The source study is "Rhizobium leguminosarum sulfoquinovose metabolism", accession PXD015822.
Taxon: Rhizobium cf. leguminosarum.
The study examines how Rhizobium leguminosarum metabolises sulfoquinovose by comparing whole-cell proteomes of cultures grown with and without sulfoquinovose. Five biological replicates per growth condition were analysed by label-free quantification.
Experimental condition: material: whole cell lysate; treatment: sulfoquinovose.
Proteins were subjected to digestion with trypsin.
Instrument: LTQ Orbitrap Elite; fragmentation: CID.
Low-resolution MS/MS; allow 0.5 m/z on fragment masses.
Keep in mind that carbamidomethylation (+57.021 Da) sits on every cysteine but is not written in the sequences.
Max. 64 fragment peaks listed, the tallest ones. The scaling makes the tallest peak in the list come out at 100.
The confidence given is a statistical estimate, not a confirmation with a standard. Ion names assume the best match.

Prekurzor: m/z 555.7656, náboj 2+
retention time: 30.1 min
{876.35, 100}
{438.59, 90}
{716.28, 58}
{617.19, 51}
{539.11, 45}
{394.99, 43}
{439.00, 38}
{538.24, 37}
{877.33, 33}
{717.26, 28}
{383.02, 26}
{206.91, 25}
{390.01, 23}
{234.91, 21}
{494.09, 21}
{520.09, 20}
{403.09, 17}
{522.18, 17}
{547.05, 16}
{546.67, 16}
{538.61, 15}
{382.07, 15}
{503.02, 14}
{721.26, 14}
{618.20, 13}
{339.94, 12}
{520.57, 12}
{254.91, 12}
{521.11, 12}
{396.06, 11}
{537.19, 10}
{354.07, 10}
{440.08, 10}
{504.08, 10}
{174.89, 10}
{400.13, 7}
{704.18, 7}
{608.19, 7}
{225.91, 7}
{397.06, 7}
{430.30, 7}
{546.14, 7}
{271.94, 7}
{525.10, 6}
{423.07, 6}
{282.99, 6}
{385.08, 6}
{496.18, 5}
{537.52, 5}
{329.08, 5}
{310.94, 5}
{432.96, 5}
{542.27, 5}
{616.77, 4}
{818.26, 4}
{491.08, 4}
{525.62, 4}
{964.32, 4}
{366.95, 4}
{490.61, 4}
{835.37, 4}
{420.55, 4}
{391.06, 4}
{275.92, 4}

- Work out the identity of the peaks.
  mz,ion
275.92,y2 +EK
390.01,y3 +N
503.02,y4 +L
617.19,y5 +N
716.28,y6 +V
876.35,y7 +C
438.59,y7^2
520.09,y8^2 +Y
234.91,b2 +AY
394.99,b3 +C
494.09,b4 +V
608.19,b5 +N
721.26,b6 +L
835.37,b7 +N
964.32,b8 +E
704.18,b6-NH3
818.26,b7-NH3
206.91,a2
366.95,a3
546.67,parent-H2O^2
391.06,y3 13C
396.06,b3 13C
618.20,y5 13C
717.26,y6 13C
877.33,y7 13C

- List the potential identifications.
  1. AYCVNLNEK [secure, 99%]

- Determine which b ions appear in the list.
  b2, b3, b4, b5, b6, b7 and b8.

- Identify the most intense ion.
  mz=876.35; ion=y7; description=the last 7 residues (CVNLNEK), charge 1+